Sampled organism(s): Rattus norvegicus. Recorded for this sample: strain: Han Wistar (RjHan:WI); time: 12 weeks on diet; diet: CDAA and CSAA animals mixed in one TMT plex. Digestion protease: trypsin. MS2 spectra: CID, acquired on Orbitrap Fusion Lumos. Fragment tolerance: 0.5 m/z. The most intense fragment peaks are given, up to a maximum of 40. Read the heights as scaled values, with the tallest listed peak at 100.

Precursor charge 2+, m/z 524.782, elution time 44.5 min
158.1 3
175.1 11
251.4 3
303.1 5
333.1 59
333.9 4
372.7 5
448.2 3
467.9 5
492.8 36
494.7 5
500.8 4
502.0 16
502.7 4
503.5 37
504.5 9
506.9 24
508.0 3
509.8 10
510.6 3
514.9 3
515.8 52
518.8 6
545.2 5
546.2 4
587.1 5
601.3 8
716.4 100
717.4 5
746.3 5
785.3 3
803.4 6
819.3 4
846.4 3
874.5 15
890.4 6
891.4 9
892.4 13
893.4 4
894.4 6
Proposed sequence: [TMT6plex]-GSQVDSAR
How sure: 0.98
Modifications: a TMT 6/10/11-plex tag on the N-terminus; Calculated monoisotopic mass: 1047.5512 Da; Share of listed intensity explained: 52%; Bonds covered: 4 of 7; From protein: 26S proteasome non-ATPase regulatory subunit 2 (Psmd2, Q4FZT9); Species: Rattus norvegicus; Neutral mass: 1047.549 Da; Termini: one end was not made by the enzyme; Order not shown by the fragments: G1-V4
Peak identities: 175.1 (y1+) | 333.1 (y3+) | 448.2 (y4+) | 601.3 (b4+) | 716.4 (b5+) | 803.4 (b6+) | 874.5 (b7+) | 158.1 (y1-NH3+) | 846.4 (a7+) | 515.8 (precursor-H2O++) | 717.4 (b5+ isotope)